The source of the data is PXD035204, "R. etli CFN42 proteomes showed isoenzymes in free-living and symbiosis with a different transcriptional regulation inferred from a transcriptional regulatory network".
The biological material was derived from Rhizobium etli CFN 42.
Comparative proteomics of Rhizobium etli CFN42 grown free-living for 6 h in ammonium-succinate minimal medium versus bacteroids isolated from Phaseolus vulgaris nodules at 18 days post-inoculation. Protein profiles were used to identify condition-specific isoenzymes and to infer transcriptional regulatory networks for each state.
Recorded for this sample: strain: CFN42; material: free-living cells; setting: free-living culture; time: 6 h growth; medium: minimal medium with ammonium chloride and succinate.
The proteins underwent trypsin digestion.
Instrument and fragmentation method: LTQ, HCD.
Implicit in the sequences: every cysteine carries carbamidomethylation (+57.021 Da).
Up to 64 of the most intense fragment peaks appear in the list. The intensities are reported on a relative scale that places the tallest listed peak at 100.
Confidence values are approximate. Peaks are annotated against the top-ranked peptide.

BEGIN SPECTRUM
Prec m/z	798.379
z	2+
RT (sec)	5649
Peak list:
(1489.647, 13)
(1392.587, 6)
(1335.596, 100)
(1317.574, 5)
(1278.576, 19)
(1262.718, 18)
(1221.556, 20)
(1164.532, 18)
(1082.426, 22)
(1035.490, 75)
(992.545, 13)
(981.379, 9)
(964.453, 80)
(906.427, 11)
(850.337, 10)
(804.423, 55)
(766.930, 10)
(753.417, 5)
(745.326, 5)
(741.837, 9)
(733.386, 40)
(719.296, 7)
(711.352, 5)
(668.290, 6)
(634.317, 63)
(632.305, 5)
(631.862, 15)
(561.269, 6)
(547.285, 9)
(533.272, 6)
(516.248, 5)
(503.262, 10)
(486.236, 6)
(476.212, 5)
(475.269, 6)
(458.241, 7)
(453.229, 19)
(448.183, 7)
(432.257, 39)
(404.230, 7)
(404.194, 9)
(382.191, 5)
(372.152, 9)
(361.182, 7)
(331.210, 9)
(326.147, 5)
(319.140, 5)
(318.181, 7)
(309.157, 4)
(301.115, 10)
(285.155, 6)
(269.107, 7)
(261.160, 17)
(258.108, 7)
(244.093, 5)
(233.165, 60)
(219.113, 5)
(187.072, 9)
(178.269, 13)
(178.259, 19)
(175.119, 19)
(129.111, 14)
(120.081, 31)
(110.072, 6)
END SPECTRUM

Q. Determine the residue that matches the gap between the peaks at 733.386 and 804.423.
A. Gap of 71.037 observed, consistent with residue mass 71.037 for alanine (A).

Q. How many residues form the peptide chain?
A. Length: 16 residues.

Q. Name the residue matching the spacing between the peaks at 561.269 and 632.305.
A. That is a gap of 71.036, so it matches alanine (A) (residue mass 71.037).

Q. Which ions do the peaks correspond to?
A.
y1: 175.119
y3: 331.210
y4: 432.257
y5: 547.285
y6: 634.317
y7: 733.386
y8: 804.423
y9: 964.453
y10: 1035.490
y11: 1164.532
y12: 1221.556
y13: 1278.576
y14: 1335.596
y15^2+: 741.837
b2: 261.160
b3: 318.181
b6: 561.269
b7: 632.305
a2: 233.165
a6: 533.272
GE internal: 187.072
GGE internal: 244.093
GEA internal: 258.108
GGGE internal: 301.115
FGGG internal: 319.140
immonium F: 120.081

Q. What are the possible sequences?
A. LFGGGEACAVSDTGVR
Probability correct: 0.99

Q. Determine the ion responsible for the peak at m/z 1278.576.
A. The peak at m/z 1278.576 is y13: the last 13 residues (GGEACAVSDTGVR), charge 1+.

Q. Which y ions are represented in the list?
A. y1, y3, y4, y5, y6, y7, y8, y9, y10, y11, y12, y13, y14 and y15.

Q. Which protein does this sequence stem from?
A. Hypothetical conserved protein (RHE_CH03724, Q2K3V7), residues 113 to 128.

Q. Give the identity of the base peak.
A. The peak at m/z 1335.596 belongs to y14, i.e. the last 14 residues (GGGEACAVSDTGVR), charge 1+.